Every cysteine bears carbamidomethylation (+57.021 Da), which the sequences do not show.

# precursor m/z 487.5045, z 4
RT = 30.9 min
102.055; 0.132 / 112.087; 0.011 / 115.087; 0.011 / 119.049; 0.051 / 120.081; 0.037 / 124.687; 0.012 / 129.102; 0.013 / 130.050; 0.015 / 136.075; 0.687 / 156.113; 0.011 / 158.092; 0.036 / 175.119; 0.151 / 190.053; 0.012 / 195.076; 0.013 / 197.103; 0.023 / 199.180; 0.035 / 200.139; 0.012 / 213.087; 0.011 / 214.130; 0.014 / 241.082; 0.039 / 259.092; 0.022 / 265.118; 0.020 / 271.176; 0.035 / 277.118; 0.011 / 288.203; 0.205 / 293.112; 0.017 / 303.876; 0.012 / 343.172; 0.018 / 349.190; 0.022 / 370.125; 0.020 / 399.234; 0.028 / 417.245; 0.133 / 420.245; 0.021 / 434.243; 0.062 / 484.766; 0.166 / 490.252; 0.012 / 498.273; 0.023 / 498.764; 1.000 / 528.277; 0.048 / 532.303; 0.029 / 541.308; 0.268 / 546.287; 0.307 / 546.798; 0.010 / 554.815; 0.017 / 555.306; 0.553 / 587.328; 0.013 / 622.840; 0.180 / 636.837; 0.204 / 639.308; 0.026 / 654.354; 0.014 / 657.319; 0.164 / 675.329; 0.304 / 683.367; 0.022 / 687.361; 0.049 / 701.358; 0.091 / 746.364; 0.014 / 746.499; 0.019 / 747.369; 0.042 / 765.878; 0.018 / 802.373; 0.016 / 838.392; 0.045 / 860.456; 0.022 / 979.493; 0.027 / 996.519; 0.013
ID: GREPTRVAELYEEELR 0.99
Modifications: none | Molecular formula: C83H135N25O29 | Precursor mass error: +1.6 ppm | Matched intensity: 79% | Bonds covered: 11 of 15 | Source protein: Desmin (DES, P17661) | Location: 145-160 | Taxon: Homo sapiens | Observed mass: 1945.989 Da
Peak labels: 175.119 y1+, 288.203 y2+, 417.245 y3+, 546.287 y4+, 675.329 y5+, 838.392 y6+, 214.130 b2+, 343.172 b3+, 349.190 b6++, 434.243 b8++, 996.519 b9+, 498.764 b9++, 555.306 b10++, 636.837 b11++, 701.358 b12++, 765.878 b13++, 158.092 y1-NH3+, 271.176 y2-NH3+, 399.234 y3-H2O+, 528.277 y4-H2O+, 657.319 y5-H2O+, 197.103 b2-NH3+, 979.493 b9-NH3+, 490.252 b9-NH3++, 241.082 internal-EE-H2O, 259.092 internal-EE, 265.118 internal-YE-CO, 293.112 internal-YE, 654.354 internal-PTRVAE, 102.055 Imm-E, 112.087 Imm-R-NH3, 136.075 Imm-Y

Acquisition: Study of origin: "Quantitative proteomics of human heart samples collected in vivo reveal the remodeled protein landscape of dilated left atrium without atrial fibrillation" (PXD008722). Species sampled: Homo sapiens. The sample: material: right atrium biopsy; clinical group: mitral valve regurgitation; fraction: 7. The protein sample was treated with trypsin for digestion. Fragmentation was carried out by HCD, with Q Exactive as the instrument.